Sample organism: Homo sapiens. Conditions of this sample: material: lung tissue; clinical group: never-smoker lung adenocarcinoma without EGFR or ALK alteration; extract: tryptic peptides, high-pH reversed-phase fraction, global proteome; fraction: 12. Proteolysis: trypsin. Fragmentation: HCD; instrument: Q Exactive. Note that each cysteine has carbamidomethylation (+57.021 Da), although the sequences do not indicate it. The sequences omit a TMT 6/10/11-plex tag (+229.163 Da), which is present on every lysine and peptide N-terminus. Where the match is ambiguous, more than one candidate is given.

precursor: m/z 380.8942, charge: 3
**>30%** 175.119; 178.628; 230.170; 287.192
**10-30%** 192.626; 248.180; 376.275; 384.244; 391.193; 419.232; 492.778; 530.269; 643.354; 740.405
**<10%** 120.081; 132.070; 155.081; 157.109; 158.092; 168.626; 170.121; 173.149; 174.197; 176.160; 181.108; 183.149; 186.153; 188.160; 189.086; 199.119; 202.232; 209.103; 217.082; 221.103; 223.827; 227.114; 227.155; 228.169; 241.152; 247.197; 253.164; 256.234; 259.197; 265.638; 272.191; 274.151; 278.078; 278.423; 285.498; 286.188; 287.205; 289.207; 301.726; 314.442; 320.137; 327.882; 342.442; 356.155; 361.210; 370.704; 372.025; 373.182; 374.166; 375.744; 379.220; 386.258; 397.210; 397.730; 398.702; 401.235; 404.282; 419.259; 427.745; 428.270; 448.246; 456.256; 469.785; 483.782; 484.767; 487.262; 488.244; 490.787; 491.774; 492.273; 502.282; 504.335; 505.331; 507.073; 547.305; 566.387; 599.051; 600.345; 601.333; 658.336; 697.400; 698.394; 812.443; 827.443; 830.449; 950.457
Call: GPPLRSER
Estimated probability: 99%
Mass error: -0.5 ppm
Bonds covered: 6 of 7
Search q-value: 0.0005
Labelled peaks: y1-H2O (157.109) | y1-NH3 (158.092) | y1 (175.119) | int SE-CO (189.086) | int SE (217.082) | whole tag (230.170) | a1 (259.197) | y4-NH3(2+) (265.638) | y4(2+) (274.151) | y7(3+) (285.498) | b1 (287.192) | y6-NH3(2+) (370.704) | y3-H2O (373.182) | y3-NH3 (374.166) | b5(2+) (375.744) | y6(2+) (379.220) | b2 (384.244) | y3 (391.193) | y7-NH3(2+) (419.232) | b6(2+) (419.259) | y7(2+) (427.745) | b7(2+) (483.782) | y4-NH3 (530.269) | y5-NH3 (643.354) | y6-NH3 (740.405)